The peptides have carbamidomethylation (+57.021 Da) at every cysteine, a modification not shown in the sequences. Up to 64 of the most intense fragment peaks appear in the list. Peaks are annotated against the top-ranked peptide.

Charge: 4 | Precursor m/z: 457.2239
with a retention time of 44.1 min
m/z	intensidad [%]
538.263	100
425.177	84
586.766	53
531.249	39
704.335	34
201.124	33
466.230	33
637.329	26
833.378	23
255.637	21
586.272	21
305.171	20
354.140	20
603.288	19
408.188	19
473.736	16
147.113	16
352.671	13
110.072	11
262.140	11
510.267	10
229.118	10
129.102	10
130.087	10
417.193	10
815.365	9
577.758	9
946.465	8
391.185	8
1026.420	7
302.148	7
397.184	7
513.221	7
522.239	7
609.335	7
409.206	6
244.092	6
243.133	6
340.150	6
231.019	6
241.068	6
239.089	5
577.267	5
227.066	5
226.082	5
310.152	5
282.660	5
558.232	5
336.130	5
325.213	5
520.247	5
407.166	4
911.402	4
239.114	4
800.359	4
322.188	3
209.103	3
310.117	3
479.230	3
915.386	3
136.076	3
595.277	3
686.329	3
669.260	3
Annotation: [(538.263, "b5"), (425.177, "b4"), (586.766, "y10-NH3++"), (531.249, "y9++"), (704.335, "y6"), (201.124, "int. DL-CO"), (466.230, "y4"), (637.329, "b6"), (833.378, "y7"), (354.140, "b3"), (603.288, "y5"), (408.188, "y7-H2O++"), (473.736, "y8++"), (147.113, "y1"), (352.671, "y6++"), (110.072, "immonium H"), (262.140, "y2"), (510.267, "a5"), (229.118, "int. DL"), (129.102, "y1-H2O"), (130.087, "y1-NH3"), (417.193, "y7++"), (815.365, "y7-H2O"), (946.465, "y8"), (302.148, "y5++"), (397.184, "y10+++"), (522.239, "y9-H2O++"), (609.335, "a6"), (409.206, "y3"), (244.092, "int. QD"), (243.133, "int. LE"), (310.152, "int. THA"), (336.130, "b3-H2O"), (520.247, "b5-H2O"), (407.166, "b4-H2O"), (239.114, "int. TH"), (322.188, "int. HAL"), (209.103, "int. HA"), (595.277, "y10++"), (686.329, "y6-H2O")]
Candidate peptides:
- DTHALVQDLETHGFDK (very strong)
Modified residues: none | Mass error: +1.2 ppm | Bond coverage: 13 of 15 | Neutral mass: 1824.866 Da

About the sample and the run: The sample originates from Homo sapiens. The peptide ions were fragmented by HCD.